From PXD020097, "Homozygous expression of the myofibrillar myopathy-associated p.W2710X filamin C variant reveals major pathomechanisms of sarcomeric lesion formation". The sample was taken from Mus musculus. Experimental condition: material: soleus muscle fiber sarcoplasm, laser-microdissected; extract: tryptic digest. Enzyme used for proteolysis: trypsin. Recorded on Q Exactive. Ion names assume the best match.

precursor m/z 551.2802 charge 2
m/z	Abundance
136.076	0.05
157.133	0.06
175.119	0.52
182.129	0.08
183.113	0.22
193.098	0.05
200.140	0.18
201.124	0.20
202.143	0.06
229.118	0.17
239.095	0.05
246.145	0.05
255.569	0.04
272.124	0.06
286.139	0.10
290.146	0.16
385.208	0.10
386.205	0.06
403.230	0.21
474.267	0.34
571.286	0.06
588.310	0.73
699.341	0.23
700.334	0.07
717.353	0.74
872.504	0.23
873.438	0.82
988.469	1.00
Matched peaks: 175.119 -> y1 | 201.124 -> a2 | 229.118 -> b2 | 272.124 -> internal DK[Formyl] | 286.139 -> internal K[Formyl]E | 290.146 -> y2 | 385.208 -> b3 | 386.205 -> y3-NH3 | 403.230 -> y3 | 474.267 -> y4 | 571.286 -> y5-NH3 | 588.310 -> y5 | 717.353 -> y6 | 873.438 -> y7 | 988.469 -> y8
Candidates, best first:
- LDK[Formyl]ENAIDR (about even, 45%)
- LDK[Formyl]ENALDR (about even, 45%)
Mass alone cannot separate the I and L versions.